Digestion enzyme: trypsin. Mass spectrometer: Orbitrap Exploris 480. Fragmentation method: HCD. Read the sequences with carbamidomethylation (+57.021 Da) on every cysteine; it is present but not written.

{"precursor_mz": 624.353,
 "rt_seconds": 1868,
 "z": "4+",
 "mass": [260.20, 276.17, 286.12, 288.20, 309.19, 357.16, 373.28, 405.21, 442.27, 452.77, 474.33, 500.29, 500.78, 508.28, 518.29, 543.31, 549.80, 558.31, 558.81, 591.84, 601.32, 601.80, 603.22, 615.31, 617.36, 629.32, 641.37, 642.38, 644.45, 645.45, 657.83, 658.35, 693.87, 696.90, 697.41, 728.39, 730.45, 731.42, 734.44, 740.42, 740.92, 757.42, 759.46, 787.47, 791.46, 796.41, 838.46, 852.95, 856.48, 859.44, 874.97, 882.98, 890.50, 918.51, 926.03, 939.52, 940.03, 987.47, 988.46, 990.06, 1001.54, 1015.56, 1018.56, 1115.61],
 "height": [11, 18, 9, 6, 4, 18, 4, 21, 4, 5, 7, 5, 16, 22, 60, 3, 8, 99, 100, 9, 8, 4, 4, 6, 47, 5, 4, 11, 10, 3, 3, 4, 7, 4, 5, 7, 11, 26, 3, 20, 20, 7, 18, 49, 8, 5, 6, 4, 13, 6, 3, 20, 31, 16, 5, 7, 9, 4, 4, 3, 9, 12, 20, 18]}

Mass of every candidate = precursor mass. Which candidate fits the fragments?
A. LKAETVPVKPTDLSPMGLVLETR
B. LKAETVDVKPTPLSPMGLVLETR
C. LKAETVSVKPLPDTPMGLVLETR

Answer B: LKAETVDVKPTPLSPMGLVLETR.

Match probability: 99%
Peak assignments: 518.29 is y4; 787.47 is y7; 617.36 is y5; 731.42 is b14-H2O++; 508.28 is y9++; 405.21 is y3; 882.98 is b17++; 740.92 is b14++ M+1; 740.42 is b14++; 1018.56 is y19-NH3++; 276.17 is y2; 918.51 is y8; 856.48 is b8; 1015.56 is y9; 642.38 is b6; 730.45 is y6; 591.84 is b11++; 940.03 is b18++ M+1; 286.12 is internal PMG; 757.42 is b7; 939.52 is b18++; 838.46 is b8-H2O; 697.41 is b20+++; 500.29 is y4-H2O; 442.27 is b4; 696.90 is b13++; 309.19 is y5++; 543.31 is b5